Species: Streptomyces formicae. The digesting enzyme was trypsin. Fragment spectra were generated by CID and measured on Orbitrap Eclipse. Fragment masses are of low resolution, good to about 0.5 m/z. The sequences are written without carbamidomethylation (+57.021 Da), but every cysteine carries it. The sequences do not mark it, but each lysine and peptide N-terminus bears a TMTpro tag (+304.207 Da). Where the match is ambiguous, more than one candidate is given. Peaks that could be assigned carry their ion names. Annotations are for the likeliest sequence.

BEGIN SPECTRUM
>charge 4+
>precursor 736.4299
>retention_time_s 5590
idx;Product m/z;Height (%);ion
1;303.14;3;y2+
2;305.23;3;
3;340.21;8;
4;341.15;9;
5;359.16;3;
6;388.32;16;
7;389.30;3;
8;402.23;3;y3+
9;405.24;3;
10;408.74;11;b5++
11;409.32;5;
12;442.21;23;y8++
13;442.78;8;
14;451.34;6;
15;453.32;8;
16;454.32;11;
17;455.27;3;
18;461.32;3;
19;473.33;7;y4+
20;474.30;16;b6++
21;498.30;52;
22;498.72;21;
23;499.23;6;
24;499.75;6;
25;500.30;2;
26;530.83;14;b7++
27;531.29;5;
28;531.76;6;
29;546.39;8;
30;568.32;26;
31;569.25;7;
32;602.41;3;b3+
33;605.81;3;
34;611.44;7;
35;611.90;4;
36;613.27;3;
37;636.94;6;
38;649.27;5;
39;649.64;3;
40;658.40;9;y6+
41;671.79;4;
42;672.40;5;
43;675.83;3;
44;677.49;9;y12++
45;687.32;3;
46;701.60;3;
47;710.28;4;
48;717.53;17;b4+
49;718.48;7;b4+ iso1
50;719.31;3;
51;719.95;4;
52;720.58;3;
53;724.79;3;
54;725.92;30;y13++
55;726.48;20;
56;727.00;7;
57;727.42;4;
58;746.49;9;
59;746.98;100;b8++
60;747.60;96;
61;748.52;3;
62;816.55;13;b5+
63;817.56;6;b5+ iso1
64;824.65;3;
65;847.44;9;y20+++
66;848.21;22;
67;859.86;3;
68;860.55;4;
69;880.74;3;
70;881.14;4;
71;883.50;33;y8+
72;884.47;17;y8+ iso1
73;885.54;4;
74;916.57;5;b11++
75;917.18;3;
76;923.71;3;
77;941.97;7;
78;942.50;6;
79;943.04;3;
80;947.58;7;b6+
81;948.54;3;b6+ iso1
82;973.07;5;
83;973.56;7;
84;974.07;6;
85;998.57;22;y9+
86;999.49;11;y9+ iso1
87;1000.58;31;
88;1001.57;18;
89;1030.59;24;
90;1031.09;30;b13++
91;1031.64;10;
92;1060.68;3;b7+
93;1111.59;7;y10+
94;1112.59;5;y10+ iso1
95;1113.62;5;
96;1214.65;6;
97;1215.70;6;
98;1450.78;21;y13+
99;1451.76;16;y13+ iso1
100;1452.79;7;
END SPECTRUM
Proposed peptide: VVVDVMLKPEILDPQGQAVQR 99%
Modified residues: only the fixed ones
Monoisotopic mass: 2941.6920 Da
Share of listed intensity explained: 42%
Bonds covered: 15 of 20
Taxon: Streptomyces formicae
Neutral mass: 2941.690 Da
Stretches of unproven order: E10-I11, P14-Q15, G16-Q17, Q20-R21